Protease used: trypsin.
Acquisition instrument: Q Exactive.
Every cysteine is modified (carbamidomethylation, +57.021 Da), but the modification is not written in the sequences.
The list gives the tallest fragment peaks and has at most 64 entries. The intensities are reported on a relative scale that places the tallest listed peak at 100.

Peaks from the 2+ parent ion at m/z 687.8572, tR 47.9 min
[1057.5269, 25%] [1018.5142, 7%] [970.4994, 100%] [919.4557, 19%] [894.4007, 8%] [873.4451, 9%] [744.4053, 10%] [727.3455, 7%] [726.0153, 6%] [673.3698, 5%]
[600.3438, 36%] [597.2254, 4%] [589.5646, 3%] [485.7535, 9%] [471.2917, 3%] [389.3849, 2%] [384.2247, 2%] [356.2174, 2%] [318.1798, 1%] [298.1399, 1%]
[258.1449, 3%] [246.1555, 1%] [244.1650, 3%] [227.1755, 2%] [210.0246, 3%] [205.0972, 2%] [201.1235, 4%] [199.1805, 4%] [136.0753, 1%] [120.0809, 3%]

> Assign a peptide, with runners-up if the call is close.
FGISPEAAMNLPK (confidence 0.99)

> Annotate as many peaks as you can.
244.1650 = y2, 471.2917 = y4, 673.3698 = y6, 744.4053 = y7, 873.4451 = y8, 970.4994 = y9, 485.7535 = y9++, 1057.5269 = y10, 205.0972 = b2, 318.1798 = b3, 201.1235 = int IS, 258.1449 = int GIS, 298.1399 = int PEA, 120.0809 = immonium F

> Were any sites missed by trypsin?
Missed cleavages: none.

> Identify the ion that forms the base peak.
The peak at m/z 970.4994 is the ion y9, which here means the last 9 residues (PEAAMNLPK), charge 1+.